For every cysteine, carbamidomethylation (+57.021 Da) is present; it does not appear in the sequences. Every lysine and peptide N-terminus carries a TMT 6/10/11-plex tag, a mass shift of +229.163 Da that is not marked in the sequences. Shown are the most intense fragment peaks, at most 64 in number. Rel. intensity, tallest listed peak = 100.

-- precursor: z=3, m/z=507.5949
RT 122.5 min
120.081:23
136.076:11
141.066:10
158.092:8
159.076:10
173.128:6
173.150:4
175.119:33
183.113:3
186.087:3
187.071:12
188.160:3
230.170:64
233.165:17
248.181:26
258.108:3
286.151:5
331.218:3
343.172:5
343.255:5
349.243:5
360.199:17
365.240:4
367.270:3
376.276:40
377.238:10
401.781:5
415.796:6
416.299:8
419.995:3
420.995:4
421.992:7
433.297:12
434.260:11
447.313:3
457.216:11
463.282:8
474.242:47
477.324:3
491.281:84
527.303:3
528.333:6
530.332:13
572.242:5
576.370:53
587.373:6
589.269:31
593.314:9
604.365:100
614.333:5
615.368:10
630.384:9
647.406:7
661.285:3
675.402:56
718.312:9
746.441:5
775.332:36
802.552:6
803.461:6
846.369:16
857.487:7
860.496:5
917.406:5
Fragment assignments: y1+ = 175.119, y3+ = 360.199, y4+ = 474.242, y5+ = 589.269, y6+ = 718.312, y7+ = 775.332, y8+ = 846.369, y9+ = 917.406, b1+ = 377.238, b2+ = 434.260, b3+ = 491.281, b4+ = 604.365, b5+ = 675.402, b6+ = 746.441, b7+ = 803.461, y1-NH3+ = 158.092, y2-NH3+ = 286.151, y3-NH3+ = 343.172, y4-NH3+ = 457.216, y5-NH3+ = 572.242, a1+ = 349.243, a3+ = 463.282, a4+ = 576.370, a5+ = 647.406, internal GE-CO = 159.076, internal GQ = 186.087, internal GE = 187.071, internal AGE = 258.108, imm F = 120.081, cleaved tag = 230.170
Potential peptides: {"FGGLAAGEDNGQR": "99%"}
Modified residues: only the fixed ones | Precursor mass error: +3.1 ppm | Explained intensity: 72% | From protein: Alkyldihydroxyacetonephosphate synthase, peroxisomal (AGPS, O00116) | Position in protein: 491-503 | Protein's organism: Homo sapiens | Order not fixed by the main ion series: G11-Q12

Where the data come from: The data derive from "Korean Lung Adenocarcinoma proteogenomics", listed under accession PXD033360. Derived from Homo sapiens. Experimental condition: material: lung tissue; clinical group: never-smoker lung adenocarcinoma without EGFR or ALK alteration; extract: tryptic peptides, high-pH reversed-phase fraction, global proteome; fraction: 18. Digestion: trypsin. MS/MS on Q Exactive, fragmentation by HCD.